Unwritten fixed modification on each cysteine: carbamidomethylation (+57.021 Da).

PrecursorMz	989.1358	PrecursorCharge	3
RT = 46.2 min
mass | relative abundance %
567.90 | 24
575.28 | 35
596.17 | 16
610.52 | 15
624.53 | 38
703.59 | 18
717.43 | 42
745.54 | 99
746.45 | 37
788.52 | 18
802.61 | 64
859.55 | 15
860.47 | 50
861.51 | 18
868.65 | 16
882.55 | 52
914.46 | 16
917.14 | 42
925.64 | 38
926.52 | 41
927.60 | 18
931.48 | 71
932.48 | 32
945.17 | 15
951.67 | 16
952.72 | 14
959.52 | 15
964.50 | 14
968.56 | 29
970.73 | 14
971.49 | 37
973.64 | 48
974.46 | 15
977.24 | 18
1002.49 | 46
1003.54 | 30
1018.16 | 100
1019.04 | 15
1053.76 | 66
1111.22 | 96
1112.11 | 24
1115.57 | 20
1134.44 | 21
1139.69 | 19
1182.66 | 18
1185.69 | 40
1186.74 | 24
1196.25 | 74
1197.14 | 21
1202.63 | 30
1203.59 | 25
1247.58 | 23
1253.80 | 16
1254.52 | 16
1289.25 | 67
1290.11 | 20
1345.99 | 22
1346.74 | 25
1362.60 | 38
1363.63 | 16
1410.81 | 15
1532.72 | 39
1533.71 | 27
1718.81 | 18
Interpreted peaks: 575.28 y4, 745.54 y6 +GI, 860.47 y7 +D, 931.48 y8 +A, 1002.49 y9 +A, 1115.57 y10 +L, 1202.63 y11 +S, 1362.60 y12 +C, 1532.72 y14 +GL, 1718.81 y15 +W, 1185.69 y21^2+, 1254.52 y22^2+ +H, 596.17 b6, 1134.44 b11, 567.90 b11^2+, 1247.58 b12 +L, 624.53 b12^2+, 717.43 b13^2+ +W, 802.61 b15^2+ +GL, 882.55 b16^2+ +C, 1018.16 b19^2+ +SLA, 1053.76 b20^2+ +A, 1111.22 b21^2+ +D, 1139.69 b22^2+ +G, 1196.25 b23^2+ +I, 1289.25 b24^2+ +W, 1345.99 b25^2+ +N, 914.46 y8-17, 973.64 b18-18^2+, 746.45 y6 iso1, 861.51 y7 iso1, 932.48 y8 iso1, 1003.54 y9 iso1, 1203.59 y11 iso1, 1363.63 y12 iso1, 1533.71 y14 iso1
Candidates:
1. GGSQEHGLCAHLWGLCSLAADGIWNQK (prob. 0.99)
PTMs: only the fixed ones
Calculated mass: 2964.3759 Da
Neutral mass: 2964.386 Da

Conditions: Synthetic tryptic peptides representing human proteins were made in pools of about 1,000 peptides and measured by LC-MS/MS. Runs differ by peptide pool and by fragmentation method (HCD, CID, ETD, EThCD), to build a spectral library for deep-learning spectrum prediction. Experimental condition: run type: standard; material: synthetic tryptic peptide pool. Fragmentation by CID; spectra measured on Orbitrap Fusion ETD. Fragment tolerance: 0.5 m/z. The peptides are synthetic standards.